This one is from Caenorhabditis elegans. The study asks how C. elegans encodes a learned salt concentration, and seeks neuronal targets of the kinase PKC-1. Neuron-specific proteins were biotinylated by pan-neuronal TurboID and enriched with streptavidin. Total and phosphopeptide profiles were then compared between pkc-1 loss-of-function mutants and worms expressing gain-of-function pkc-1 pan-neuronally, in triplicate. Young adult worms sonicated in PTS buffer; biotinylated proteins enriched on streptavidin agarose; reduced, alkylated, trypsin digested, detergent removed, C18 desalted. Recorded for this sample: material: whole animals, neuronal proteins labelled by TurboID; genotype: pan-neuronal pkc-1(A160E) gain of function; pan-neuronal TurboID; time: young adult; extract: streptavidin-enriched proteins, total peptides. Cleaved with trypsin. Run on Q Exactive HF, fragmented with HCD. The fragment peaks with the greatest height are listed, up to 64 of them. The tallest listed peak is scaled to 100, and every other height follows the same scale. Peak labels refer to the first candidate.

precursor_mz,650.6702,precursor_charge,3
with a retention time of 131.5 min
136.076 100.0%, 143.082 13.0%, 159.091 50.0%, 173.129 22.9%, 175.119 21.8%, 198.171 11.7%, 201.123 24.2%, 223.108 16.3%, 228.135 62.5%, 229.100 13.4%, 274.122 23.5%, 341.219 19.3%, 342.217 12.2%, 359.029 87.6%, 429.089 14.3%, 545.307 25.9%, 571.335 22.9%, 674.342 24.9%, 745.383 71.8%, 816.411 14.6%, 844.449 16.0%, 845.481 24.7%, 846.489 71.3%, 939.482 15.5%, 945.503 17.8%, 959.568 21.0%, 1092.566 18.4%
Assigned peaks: y(1) at 175.119, b(2) at 274.122, y(5) at 545.307, y(6) at 674.342, y(7) at 745.383, y(8) at 844.449, y(9) at 945.503, y(10) at 1092.566
ID: IC(cam)LDDKLFTVAEEIGAR
Posterior probability: 0.99
Chemical formula: C85H140N22O28S
Calculated monoisotopic mass: 1948.9928 Da
Precursor error: -2.1 ppm
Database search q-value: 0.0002
From protein: Ubiquitin carboxyl-terminal hydrolase 7 (math-33, Q7JKC3)
Residues: 832-848
Protein's organism: Caenorhabditis elegans
Neutral mass: 1948.989 Da